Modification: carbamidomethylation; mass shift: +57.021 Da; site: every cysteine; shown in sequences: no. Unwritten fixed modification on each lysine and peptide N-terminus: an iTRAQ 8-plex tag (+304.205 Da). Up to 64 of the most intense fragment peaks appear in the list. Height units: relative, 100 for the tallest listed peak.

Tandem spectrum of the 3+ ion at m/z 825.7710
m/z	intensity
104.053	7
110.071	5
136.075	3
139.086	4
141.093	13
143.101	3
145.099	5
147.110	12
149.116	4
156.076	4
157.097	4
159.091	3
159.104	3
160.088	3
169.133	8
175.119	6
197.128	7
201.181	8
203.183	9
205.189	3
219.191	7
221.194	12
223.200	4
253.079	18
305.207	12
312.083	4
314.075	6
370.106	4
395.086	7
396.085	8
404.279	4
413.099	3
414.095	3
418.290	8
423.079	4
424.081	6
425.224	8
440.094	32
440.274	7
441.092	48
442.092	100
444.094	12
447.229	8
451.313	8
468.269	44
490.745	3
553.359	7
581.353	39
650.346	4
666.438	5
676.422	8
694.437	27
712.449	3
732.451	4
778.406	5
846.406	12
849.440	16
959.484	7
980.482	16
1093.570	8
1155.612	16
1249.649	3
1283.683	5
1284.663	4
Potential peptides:
1. VMDQAMLVGAPVIGLNDSGGAR - 99%
Molecular formula: C98[13C]7H179N30[15N]O33S2
Calculated mass: 2474.2928 Da
Error: -0.7 ppm
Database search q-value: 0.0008
Taxon: Penaeus vannamei
Neutral mass: 2474.291 Da
Residues whose order the peaks leave open: M2-D3, P11-V12, G14-D17, S18-A21
Peak labels: 175.119: y1, 447.229: y5, 846.406: y9, 959.484: y10, 1155.612: y12, 1283.683: y14, 404.279: b1, 650.346: b3, 778.406: b4, 849.440: b5, 980.482: b6, 1093.570: b7, 1249.649: b9, 104.053: imm. M

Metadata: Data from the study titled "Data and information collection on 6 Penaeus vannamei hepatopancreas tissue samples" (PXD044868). Sample source (organism): Penaeus vannamei. The sample: material: hepatopancreas; treatment: white spot syndrome virus infection; time: 12 h post infection. The sample was digested using trypsin. Tandem mass spectra were obtained on Q Exactive HF.